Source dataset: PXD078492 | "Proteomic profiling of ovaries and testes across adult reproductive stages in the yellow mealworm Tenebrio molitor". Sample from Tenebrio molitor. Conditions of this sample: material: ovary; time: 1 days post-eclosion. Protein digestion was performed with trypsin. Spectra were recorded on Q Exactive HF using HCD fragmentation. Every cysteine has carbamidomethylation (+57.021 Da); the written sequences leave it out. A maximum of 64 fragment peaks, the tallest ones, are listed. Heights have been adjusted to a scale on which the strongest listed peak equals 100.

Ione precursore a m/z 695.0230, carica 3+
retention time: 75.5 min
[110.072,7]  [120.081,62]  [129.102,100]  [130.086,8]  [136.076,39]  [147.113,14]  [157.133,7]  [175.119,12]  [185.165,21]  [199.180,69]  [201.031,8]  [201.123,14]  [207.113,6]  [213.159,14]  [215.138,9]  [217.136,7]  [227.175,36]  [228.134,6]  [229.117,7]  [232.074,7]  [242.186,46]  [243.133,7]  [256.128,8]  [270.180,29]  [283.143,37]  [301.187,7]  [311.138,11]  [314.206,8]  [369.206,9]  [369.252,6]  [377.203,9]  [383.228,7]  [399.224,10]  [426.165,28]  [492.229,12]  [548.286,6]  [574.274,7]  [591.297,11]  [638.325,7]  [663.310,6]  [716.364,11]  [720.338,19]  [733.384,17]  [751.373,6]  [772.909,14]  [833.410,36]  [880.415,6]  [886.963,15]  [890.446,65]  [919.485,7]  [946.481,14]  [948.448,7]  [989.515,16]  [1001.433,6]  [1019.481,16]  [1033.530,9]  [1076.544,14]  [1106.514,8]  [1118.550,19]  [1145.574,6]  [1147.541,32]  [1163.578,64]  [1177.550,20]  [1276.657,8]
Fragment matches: 147.113: y1 +K, 1147.541: y10, 574.274: y10 2+, 638.325: y11 2+ +K, 716.364: y13 2+ +GV, 772.909: y14 2+ +L, 886.963: y16 2+ +DI, 311.138: b2 +FY, 426.165: b3 +D, 129.102: y1-H2O, 130.086: y1-NH3, 919.485: b8-NH3, 283.143: a2, 270.180: int. LGV, 399.224: int. DILG, 120.081: F immonium, 136.076: Y immonium
Best candidate: FYDILGVKPGCSQDDLKK
Match probability: 0.90
Calculated monoisotopic mass: 2082.0456 Da
Cleavages seen: 7 of 17
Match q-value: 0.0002
Source protein: Uncharacterized protein (GEV33_008711, A0A8J6HG86)
Another precursor seems to contribute: ILSSVGIEVDTEK, charge 2, m/z 695.38; its peaks: 227.175: b2, 314.206: b3, 377.203: y3, 492.229: y4, 591.297: y5, 720.338: y6, 890.446: y8, 989.515: y9, 1076.544: y10, 1163.578: y11, 1276.657: y12